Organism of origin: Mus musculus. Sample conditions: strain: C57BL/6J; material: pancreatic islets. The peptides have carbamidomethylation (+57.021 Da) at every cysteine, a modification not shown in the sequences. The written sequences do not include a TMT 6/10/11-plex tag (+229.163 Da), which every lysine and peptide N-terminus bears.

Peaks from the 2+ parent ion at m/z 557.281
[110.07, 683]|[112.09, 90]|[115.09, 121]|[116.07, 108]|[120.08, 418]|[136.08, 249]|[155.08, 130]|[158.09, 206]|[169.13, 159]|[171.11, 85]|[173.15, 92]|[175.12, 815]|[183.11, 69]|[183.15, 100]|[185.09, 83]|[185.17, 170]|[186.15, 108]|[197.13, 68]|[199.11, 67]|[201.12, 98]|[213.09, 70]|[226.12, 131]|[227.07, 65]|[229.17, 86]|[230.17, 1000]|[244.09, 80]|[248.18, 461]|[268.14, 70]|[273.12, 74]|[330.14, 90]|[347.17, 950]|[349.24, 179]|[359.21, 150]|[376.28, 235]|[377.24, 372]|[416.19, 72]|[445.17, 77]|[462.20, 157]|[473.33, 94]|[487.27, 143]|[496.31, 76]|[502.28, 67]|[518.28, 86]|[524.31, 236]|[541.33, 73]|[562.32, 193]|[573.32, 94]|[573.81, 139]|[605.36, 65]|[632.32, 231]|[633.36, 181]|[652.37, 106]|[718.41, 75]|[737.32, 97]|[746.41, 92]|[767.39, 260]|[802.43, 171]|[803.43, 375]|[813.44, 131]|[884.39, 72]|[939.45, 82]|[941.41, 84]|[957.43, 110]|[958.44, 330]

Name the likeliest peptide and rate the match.
FFQN[Deamidated]GN[Deamidated]R (0.99)

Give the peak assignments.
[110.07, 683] [?]|[112.09, 90] [Imm-R-NH3]|[115.09, 121] [?]|[116.07, 108] [?]|[120.08, 418] [Imm-F]|[136.08, 249] [?]|[155.08, 130] [?]|[158.09, 206] [y1-NH3]|[169.13, 159] [?]|[171.11, 85] [?]|[173.15, 92] [?]|[175.12, 815] [y1]|[183.11, 69] [?]|[183.15, 100] [?]|[185.09, 83] [?]|[185.17, 170] [?]|[186.15, 108] [?]|[197.13, 68] [?]|[199.11, 67] [?]|[201.12, 98] [?]|[213.09, 70] [?]|[226.12, 131] [?]|[227.07, 65] [?]|[229.17, 86] [?]|[230.17, 1000] [tag ion]|[244.09, 80] [?]|[248.18, 461] [?]|[268.14, 70] [?]|[273.12, 74] [y2-NH3]|[330.14, 90] [y3-NH3]|[347.17, 950] [y3]|[349.24, 179] [a1]|[359.21, 150] [?]|[376.28, 235] [?]|[377.24, 372] [b1]|[416.19, 72] [?]|[445.17, 77] [y4-NH3]|[462.20, 157] [y4]|[473.33, 94] [?]|[487.27, 143] [?]|[496.31, 76] [a2]|[502.28, 67] [?]|[518.28, 86] [?]|[524.31, 236] [b2]|[541.33, 73] [?]|[562.32, 193] [?]|[573.32, 94] [?]|[573.81, 139] [?]|[605.36, 65] [?]|[632.32, 231] [?]|[633.36, 181] [?]|[652.37, 106] [b3]|[718.41, 75] [?]|[737.32, 97] [y6]|[746.41, 92] [?]|[767.39, 260] [b4]|[802.43, 171] [?]|[803.43, 375] [?]|[813.44, 131] [?]|[884.39, 72] [?]|[939.45, 82] [b6]|[941.41, 84] [?]|[957.43, 110] [?]|[958.44, 330] [?]